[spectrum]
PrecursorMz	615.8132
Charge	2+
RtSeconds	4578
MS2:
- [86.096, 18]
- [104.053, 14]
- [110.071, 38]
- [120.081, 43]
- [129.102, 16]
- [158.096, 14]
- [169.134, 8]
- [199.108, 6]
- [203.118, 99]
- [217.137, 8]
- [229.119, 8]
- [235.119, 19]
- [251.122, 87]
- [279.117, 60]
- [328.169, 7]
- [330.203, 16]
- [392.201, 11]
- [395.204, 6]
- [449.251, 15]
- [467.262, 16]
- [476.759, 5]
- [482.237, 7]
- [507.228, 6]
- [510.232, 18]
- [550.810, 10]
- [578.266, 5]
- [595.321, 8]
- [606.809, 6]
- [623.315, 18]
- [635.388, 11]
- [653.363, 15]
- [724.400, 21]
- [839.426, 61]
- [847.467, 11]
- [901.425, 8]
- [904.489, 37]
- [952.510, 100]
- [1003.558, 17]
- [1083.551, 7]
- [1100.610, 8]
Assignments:
  330.20 y3 +PTL
  467.26 y4 +H
  653.36 y6 +SV
  724.40 y7 +A
  839.43 y8 +D
  952.51 y9 +I
  476.76 y9++
  1083.55 y10 +M
  279.12 b2 +FM
  392.20 b3 +I
  507.23 b4 +D
  578.27 b5 +A
  901.43 b8 +SVH
  449.25 y4-H2O
  251.12 a2
  606.81 prec-H2O++
  199.11 internal PT
  229.12 internal ID
  235.12 internal HP
  395.20 internal ASVH
  86.10 L/I immonium
  104.05 M immonium
  110.07 H immonium
  120.08 F immonium
Assignment: FMIDASVHPTL (confident)
Formula: C56H87N13O16S
Calculated mass: 1229.6114 Da
Precursor mass error: +0.3 ppm
Explained intensity: 66%
Bonds covered: 7 of 10
From protein: Vacuolar fusion protein CCZ1 homolog (CCZ1, P86791)
Taxon: Homo sapiens
Likely interfering peptide: MPVGPDAILRY, 2+, precursor 616.33. Ions: b3 328.17, y5 635.39, y7 847.47, y8 904.49, y9 1003.56, y10 1100.61

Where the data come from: The sample was prepared from Homo sapiens. Experimental condition: run type: fraction series; strain: SK-N-MC expressing HLA-A*02:01; material: cells; health: Ewing sarcoma; treatment: interferon gamma; dose: 100 IU/mL; time: 24 h; extract: HLA class I peptides (bb7.2 immunoprecipitation); fraction: 5. Protease treatment was omitted before the peptides were measured. These are HCD spectra acquired on Orbitrap Fusion.